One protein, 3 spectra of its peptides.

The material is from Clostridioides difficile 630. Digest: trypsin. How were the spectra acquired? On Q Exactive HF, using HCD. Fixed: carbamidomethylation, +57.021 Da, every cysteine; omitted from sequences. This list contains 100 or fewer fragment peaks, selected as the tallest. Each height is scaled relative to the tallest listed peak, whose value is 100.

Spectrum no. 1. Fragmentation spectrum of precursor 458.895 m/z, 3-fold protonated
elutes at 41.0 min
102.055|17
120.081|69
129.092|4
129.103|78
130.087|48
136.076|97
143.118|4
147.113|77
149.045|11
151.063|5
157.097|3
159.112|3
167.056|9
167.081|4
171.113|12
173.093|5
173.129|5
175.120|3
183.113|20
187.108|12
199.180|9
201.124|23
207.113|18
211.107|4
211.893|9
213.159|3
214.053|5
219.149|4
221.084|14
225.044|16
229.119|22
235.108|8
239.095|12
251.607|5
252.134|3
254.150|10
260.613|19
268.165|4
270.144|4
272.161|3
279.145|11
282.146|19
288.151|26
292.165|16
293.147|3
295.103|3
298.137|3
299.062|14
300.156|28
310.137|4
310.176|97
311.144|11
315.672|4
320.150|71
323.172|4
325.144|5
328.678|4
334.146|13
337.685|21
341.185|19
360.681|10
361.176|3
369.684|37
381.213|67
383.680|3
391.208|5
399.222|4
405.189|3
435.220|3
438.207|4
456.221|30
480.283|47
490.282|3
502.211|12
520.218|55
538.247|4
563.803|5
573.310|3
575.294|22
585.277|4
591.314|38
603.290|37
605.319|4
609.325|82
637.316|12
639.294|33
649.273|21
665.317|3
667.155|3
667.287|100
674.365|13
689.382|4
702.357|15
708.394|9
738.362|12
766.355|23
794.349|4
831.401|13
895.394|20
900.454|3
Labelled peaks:
* 147.11 = y1
* 310.18 = y2
* 381.21 = y3
* 480.28 = y4
* 609.33 = y5
* 708.39 = y6
* 563.80 = y9++
* 637.32 = y10++
* 405.19 = b3
* 520.22 = b4
* 260.61 = b4++
* 667.29 = b5
* 334.15 = b5++
* 766.36 = b6
* 383.68 = b6++
* 895.39 = b7
* 129.10 = y1-H2O
* 130.09 = y1-NH3
* 292.17 = y2-H2O
* 293.15 = y2-NH3
* 591.31 = y5-H2O
* 605.32 = y10-CH4SO++
* 456.22 = b4-CH4SO
* 502.21 = b4-H2O
* 251.61 = b4-H2O++
* 603.29 = b5-CH4SO
* 649.27 = b5-H2O
* 325.14 = b5-H2O++
* 702.36 = b6-CH4SO
* 831.40 = b7-CH4SO
* 639.29 = a5
* 738.36 = a6
* 143.12 = int VA-CO
* 171.11 = int VA
* 201.12 = int VE-CO
* 207.11 = int AY-CO
* 211.11 = int VE-H2O
* 229.12 = int VE
* 235.11 = int AY
* 282.15 = int EVA-H2O
* 300.16 = int EVA
* 399.22 = int VEVA
* 102.06 = imm. E
* 120.08 = imm. F
* 136.08 = imm. Y
Top candidate: TM[Oxidation]RDFVEVAYK 99%

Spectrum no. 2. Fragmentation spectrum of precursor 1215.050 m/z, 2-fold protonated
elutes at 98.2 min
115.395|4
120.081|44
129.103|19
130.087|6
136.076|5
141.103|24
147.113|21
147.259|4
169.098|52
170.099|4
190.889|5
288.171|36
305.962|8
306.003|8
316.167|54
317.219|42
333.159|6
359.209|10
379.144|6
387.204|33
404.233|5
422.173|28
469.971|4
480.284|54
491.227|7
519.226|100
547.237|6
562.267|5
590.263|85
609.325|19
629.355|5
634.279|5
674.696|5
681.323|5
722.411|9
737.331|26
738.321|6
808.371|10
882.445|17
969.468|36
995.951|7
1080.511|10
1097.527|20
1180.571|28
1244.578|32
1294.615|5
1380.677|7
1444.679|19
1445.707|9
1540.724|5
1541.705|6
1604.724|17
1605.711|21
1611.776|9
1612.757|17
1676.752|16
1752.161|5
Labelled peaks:
* 147.11 = y1
* 317.22 = y3
* 480.28 = y4
* 609.33 = y5
* 722.41 = y6
* 882.45 = y7
* 969.47 = y8
* 1097.53 = y9
* 1244.58 = y10
* 1444.68 = y12
* 1604.72 = y13
* 995.95 = y17++
* 129.10 = y1-H2O
* 130.09 = y1-NH3
* 1080.51 = y9-NH3
* 1180.57 = y10-CH4SO
* 1540.72 = y13-CH4SO
* 422.17 = b3-NH3
* 519.23 = b4-NH3
* 590.26 = b5-NH3
* 737.33 = b6-NH3
* 808.37 = b7-NH3
* 141.10 = int PA-CO
* 169.10 = int PA
* 316.17 = int FPA
* 379.14 = int FAC
* 387.20 = int PAFA
* 547.24 = int PAFAC
* 120.08 = imm. F
* 136.08 = imm. Y
Top candidate: QYFPAFACSIM[Oxidation]QSCLEYGLK 99%

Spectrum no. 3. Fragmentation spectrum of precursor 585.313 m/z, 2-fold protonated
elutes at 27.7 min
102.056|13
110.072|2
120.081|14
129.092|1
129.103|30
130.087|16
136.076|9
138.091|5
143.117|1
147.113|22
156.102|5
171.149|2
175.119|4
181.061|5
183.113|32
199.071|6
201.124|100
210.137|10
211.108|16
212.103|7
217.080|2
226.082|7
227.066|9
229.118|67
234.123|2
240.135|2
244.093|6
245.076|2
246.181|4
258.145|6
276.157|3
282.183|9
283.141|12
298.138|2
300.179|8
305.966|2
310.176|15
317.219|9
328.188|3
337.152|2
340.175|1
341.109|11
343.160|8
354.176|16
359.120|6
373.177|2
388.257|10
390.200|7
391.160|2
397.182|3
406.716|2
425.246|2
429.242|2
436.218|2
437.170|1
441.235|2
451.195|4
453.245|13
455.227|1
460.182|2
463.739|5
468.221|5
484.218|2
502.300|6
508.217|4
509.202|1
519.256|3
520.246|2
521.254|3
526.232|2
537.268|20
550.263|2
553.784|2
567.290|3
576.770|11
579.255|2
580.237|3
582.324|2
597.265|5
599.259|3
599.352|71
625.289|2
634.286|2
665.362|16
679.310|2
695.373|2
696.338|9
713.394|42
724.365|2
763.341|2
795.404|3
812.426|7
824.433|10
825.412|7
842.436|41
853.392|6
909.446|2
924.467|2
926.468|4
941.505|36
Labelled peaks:
* 147.11 = y1
* 246.18 = y2
* 317.22 = y3
* 388.26 = y4
* 502.30 = y5
* 599.35 = y6
* 300.18 = y6++
* 713.39 = y7
* 842.44 = y8
* 941.51 = y9
* 229.12 = b2
* 328.19 = b3
* 129.10 = y1-H2O
* 130.09 = y1-NH3
* 582.32 = y6-NH3
* 824.43 = y8-H2O
* 825.41 = y8-NH3
* 211.11 = b2-H2O
* 310.18 = b3-H2O
* 102.06 = a1
* 201.12 = a2
* 212.10 = int NP
* 226.08 = int EN-H2O
* 244.09 = int EN
* 283.14 = int PNA
* 343.16 = int VEN
* 354.18 = int PNAA
* 397.18 = int NPNA
* 453.25 = int PNAAV
Top candidate: EVVENPNAAVK 99%
Apparently also in the isolation window: EDNFKFNEK [z=2] - b2 245.08, y2 276.16, b3 359.12, y3 390.20, y4 537.27, b5 634.29, y5 665.36, y6 812.43, y7 926.47

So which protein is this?
(R)-2-hydroxyisocaproyl-CoA dehydratase beta subunit (hadC, Q5U923).

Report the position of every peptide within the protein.
EVVENPNAAVK (10-20), QYFPAFACSIMQSCLEYGLK (65-84), TMRDFVEVAYK (173-183).

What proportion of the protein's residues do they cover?
The covered part amounts to 42 of 375 residues (11%).